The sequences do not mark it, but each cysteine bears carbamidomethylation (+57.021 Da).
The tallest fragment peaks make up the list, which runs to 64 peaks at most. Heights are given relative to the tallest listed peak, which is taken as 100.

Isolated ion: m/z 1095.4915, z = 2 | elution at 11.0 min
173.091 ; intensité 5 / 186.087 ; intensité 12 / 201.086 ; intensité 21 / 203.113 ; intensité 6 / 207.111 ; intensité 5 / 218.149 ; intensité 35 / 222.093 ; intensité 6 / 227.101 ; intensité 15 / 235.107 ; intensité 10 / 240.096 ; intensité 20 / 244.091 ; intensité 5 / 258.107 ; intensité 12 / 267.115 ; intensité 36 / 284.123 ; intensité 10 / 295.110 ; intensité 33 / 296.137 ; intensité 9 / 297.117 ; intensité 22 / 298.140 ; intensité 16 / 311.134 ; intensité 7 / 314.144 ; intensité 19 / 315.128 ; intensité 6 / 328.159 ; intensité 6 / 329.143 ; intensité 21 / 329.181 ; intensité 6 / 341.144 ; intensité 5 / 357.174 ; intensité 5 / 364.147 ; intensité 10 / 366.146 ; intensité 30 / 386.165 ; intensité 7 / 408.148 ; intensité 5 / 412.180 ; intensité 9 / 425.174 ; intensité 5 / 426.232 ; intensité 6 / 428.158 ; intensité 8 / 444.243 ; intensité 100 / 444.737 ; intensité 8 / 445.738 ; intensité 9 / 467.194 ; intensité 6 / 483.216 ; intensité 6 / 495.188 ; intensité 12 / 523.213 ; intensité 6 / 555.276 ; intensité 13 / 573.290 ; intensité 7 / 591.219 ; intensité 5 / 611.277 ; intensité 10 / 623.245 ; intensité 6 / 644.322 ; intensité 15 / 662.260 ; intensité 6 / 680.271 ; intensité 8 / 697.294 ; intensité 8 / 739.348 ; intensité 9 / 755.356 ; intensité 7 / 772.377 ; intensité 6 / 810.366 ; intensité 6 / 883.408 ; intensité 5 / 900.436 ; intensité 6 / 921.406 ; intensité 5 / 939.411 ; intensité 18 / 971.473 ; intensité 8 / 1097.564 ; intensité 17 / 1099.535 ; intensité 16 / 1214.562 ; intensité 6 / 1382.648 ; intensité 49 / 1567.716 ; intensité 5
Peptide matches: {"MYAEQGQPADGAAQQAEPEAK": 0.99}
Error: -0.5 ppm; Matched intensity: 82%
Peak assignments:
- 218.15: y2
- 444.24: y4
- 573.29: y5
- 644.32: y6
- 772.38: y7
- 900.44: y8
- 971.47: y9
- 1099.54: y11
- 1214.56: y12
- 1382.65: y14
- 1567.72: y16
- 295.11: b2
- 366.15: b3
- 495.19: b4
- 623.25: b5
- 680.27: b6
- 329.18: y3-H2O
- 426.23: y4-H2O
- 555.28: y5-H2O
- 755.36: y7-NH3
- 883.41: y8-NH3
- 662.26: b6-H2O
- 267.12: a2
- 467.19: a4
- 173.09: AE-CO internal
- 186.09: QG internal
- 201.09: AE internal
- 207.11: YA-CO internal
- 227.10: EP internal
- 235.11: YA internal
- 240.10: EQ-H2O internal
- 244.09: ADG internal
- 258.11: EQ internal
- 284.12: PAD internal
- 297.12: EQG-H2O internal
- 298.14: AEP internal
- 311.13: AEQ-H2O internal
- 314.14: QGQ internal
- 315.13: EQG internal
- 328.16: AQQ internal
- 329.14: AEQ internal
- 341.14: PADG internal
- 364.15: YAE internal
- 386.17: AEQG internal
- 412.18: QPAD internal
- 483.22: PADGAA internal

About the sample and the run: The proteins underwent trypsin digestion. Spectra were acquired by HCD fragmentation; the instrument was Q Exactive.